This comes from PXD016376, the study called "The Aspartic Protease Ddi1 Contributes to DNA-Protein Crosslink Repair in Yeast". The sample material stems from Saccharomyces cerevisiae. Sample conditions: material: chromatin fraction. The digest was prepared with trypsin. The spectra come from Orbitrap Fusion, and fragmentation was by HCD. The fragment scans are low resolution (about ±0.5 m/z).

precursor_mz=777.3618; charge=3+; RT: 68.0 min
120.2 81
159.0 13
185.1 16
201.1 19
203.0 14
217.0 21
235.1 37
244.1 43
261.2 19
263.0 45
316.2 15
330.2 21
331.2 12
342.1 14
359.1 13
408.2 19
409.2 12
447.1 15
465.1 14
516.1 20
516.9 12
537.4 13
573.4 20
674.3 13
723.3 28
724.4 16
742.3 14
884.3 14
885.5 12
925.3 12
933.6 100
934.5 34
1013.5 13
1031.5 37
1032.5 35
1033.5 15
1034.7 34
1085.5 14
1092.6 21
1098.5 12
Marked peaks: 120.2 imm(F), 159.0 imm(W), 235.1 a2, 244.1 y2-NH3, 261.2 y2, 263.0 b2, 408.2 y3, 447.1 b4-H2O, 465.1 b4, 537.4 y4, 674.3 b12++, 723.3 y5, 724.4 y5 iso1, 933.6 y15++, 1034.7 y17++, 1098.5 y8
Candidate: FDSDPSNREIADFIWEFNK
Certainty: high, 99%
Could also be: none close
Mods: none | Elemental formula: C106H148N26O34 | Monoisotopic mass: 2329.0651 Da | Precursor error: -0.7 ppm | Share of listed intensity explained: 54% | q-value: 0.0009 | From protein: eIF-2-alpha kinase activator GCN1 (GCN1, P33892) | Protein positions: 1079-1097 | Precursor neutral mass: 2329.064 Da